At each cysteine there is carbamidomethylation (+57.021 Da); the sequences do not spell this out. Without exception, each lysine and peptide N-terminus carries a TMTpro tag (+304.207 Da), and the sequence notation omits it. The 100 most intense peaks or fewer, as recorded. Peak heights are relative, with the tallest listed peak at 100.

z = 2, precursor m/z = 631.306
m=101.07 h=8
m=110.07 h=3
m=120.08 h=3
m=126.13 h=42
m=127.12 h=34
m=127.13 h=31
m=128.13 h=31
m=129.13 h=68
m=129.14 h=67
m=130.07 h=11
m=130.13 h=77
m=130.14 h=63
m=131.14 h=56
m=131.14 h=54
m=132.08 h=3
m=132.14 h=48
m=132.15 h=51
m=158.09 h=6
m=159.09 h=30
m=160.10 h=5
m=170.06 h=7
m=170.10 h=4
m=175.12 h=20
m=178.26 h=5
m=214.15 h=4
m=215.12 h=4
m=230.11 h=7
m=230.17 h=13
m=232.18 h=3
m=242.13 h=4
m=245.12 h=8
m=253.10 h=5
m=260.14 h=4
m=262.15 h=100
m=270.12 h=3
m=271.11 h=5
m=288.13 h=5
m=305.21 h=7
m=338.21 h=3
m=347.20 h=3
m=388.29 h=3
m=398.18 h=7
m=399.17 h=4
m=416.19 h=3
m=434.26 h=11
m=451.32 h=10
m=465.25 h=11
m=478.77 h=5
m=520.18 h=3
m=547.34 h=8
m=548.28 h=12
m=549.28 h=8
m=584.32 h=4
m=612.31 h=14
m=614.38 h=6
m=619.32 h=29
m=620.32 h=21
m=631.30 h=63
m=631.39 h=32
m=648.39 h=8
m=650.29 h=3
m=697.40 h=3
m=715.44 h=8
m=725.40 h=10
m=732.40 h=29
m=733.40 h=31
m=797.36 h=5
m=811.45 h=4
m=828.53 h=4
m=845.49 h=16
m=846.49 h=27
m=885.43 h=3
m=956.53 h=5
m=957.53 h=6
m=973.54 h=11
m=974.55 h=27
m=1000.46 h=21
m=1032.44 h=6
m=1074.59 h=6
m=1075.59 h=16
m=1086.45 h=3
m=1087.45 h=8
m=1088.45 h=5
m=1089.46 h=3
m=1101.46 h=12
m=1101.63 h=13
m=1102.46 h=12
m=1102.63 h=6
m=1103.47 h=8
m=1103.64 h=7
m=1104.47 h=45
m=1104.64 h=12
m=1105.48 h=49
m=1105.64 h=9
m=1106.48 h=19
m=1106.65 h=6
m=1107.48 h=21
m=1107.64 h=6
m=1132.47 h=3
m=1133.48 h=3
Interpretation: CFICDSR
Probability correct: 0.50
Close rivals: CFLCDSR (0.50)
These differ only by I and L, which have the same mass.
Measured neutral mass: 1260.597 Da
Identified fragments (best match): [(175.12, "y1"), (262.15, "y2"), (650.29, "y5"), (797.36, "y6"), (465.25, "b1"), (612.31, "b2"), (725.40, "b3"), (885.43, "b4"), (1000.46, "b5"), (158.09, "y1-NH3"), (245.12, "y2-NH3"), (520.18, "y4-NH3"), (584.32, "a2"), (697.40, "a3"), (631.30, "prec^2"), (120.08, "imm F"), (305.21, "intact tag"), (126.13, "reporter"), (127.12, "reporter"), (127.13, "reporter"), (128.13, "reporter"), (129.13, "reporter"), (129.14, "reporter"), (130.13, "reporter"), (130.14, "reporter"), (131.14, "reporter"), (131.14, "reporter"), (132.14, "reporter"), (132.15, "reporter")]

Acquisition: The material is from Mus musculus. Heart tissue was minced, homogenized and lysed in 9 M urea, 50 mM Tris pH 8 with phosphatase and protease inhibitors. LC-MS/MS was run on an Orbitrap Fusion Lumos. The peptides come from proteins digested with trypsin. The instrument in this experiment was Orbitrap Fusion Lumos; ions were fragmented by HCD.